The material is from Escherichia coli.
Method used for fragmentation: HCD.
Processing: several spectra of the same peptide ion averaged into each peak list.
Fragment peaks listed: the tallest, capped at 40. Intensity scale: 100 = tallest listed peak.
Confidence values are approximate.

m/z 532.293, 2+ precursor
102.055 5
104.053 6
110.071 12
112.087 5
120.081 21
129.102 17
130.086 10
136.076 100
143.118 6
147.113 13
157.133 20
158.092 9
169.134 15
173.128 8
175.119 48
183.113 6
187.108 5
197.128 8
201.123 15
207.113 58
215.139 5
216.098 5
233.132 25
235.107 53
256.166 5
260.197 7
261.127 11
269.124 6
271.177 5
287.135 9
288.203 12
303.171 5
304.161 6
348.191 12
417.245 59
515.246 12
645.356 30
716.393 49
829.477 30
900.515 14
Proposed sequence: YAIALN(deam)LER [0.99]
Mods: deamidation on N6
Formula: C48H78N12O15
Calculated monoisotopic mass: 1062.5710 Da
Intensity explained: 68%
Protein: ATP synthase subunit alpha (atpA, P0ABB0)
Residues: 60-68
Organism: Escherichia coli
Order not fixed by the main ion series: L5-N6
Annotated peaks: 102.055 = E immonium, 112.087 = R-NH3 immonium, 136.076 = Y immonium, 158.092 = y(1)-NH3, 175.119 = y(1), 207.113 = a(2), 235.107 = b(2), 256.166 = internal-AIA, 287.135 = y(2)-NH3, 304.161 = y(2), 348.191 = b(3), 417.245 = y(3), 515.246 = y(4)-NH3, 645.356 = y(5), 716.393 = y(6), 829.477 = y(7), 900.515 = y(8)